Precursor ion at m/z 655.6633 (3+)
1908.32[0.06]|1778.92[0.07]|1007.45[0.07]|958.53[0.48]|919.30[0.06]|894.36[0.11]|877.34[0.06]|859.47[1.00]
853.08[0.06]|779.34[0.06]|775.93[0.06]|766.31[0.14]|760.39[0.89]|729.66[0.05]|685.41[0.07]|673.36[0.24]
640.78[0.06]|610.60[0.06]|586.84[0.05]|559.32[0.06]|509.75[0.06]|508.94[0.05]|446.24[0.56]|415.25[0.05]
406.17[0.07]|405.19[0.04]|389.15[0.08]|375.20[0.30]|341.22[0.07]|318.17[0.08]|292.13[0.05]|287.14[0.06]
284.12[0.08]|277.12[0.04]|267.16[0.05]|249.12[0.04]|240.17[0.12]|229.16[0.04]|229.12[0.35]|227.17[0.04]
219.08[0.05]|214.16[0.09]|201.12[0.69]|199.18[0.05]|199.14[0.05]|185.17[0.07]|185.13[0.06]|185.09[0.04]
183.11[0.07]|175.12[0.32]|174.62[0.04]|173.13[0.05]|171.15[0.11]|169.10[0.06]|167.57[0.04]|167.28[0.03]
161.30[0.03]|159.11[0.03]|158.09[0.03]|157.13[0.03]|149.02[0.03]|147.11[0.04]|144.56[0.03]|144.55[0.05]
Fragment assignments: y1+ +R (175.12), y3+ +AE (375.20), y4+ +A (446.24), y5+ +L (559.32), y6+ +N (673.36), y7+ +S (760.39), y8+ +V (859.47), y9+ +V (958.53), b2+ +DL (229.12), b6+ (766.31), b7+ +Q (894.36), b8+ +I (1007.45), y1-NH3+ (158.09), y2-NH3+ (287.14), b7-NH3+ (877.34), a2+ (201.12), internal LA-CO (157.13), internal VV-CO (171.15), internal LA (185.13), internal VV (199.14), internal YQ (292.13), internal QIV (341.22), internal NYQ (406.17)
Matches:
1. DLMENYQIVVSNLAAER, very high
Precursor error: +0.4 ppm
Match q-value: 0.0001
Precursor neutral mass: 1963.968 Da

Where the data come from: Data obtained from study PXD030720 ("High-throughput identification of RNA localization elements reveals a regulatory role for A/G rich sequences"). The sample was taken from Mus musculus. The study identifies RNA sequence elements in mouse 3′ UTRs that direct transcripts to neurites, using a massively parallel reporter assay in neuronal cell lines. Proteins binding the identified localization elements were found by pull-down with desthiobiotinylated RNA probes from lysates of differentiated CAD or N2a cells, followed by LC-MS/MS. Experimental condition: material: RNA pull-down eluate from differentiated neuronal cell lysate; extract: desthiobiotinylated RNA affinity purification. Peptides were generated by digestion with trypsin. Spectra were acquired on Q Exactive HF. These are deconvoluted peaks, so an ion of higher charge, the precursor included, can appear at its 1+ m/z.